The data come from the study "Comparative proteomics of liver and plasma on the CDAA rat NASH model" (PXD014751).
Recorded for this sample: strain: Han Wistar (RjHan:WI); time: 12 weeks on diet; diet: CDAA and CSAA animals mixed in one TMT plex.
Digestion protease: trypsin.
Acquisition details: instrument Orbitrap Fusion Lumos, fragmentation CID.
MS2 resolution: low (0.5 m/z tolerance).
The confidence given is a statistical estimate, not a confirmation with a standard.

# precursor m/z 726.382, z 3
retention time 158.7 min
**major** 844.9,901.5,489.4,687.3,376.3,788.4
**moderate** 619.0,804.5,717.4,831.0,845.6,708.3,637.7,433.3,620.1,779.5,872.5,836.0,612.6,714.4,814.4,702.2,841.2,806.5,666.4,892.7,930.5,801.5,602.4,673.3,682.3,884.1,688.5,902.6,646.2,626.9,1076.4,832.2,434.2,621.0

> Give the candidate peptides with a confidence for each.
[TMT6plex]-SQENLEDNDVSDILK[TMT6plex], probability 99%

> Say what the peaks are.
y1 (376.3), y2 (489.4), y3 (602.4), b9++ (637.7), b10++ (687.3), y4 (717.4), b12-H2O++ (779.5), b12++ (788.4), b5 (801.5), y5 (804.5), b13-H2O++ (836.0), b13++ (844.9), b14++ (901.5), b6 (930.5)